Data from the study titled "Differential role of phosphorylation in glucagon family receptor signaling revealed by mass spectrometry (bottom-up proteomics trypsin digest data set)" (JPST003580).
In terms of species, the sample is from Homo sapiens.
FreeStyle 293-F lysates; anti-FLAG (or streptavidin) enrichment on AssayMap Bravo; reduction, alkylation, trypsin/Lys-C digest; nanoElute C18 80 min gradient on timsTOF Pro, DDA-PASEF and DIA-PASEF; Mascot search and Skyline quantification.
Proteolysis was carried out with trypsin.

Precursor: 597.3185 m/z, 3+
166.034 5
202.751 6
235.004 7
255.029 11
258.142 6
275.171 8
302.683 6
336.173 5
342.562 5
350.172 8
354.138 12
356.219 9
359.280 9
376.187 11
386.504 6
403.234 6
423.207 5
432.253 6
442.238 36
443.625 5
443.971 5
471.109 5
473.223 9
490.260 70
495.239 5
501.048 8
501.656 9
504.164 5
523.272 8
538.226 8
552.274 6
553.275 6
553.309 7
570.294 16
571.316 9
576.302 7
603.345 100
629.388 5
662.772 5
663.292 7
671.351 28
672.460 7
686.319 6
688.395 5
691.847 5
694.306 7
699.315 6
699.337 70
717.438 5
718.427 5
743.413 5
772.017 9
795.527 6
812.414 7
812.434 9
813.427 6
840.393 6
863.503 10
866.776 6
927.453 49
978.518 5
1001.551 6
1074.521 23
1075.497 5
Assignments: 275.171 (y(2)) | 403.234 (y(3)) | 490.260 (y(4)) | 603.345 (y(5)) | 863.503 (y(7)) | 432.253 (y(7)(2+)) | 978.518 (y(8)) | 442.238 (b(3)) | 570.294 (b(4)) | 699.337 (b(5)) | 350.172 (b(5)(2+)) | 812.434 (b(6)) | 927.453 (b(7)) | 1074.521 (b(8)) | 258.142 (y(2)-NH3) | 553.275 (b(4)-NH3) | 813.427 (b(13)-H2O(2+)) | 671.351 (a(5)) | 376.187 (internal LDF)
Peptide call: [+57.0215]-RLDQELDFILSQQK
Estimated probability: 70%
Observed mass: 1788.934 Da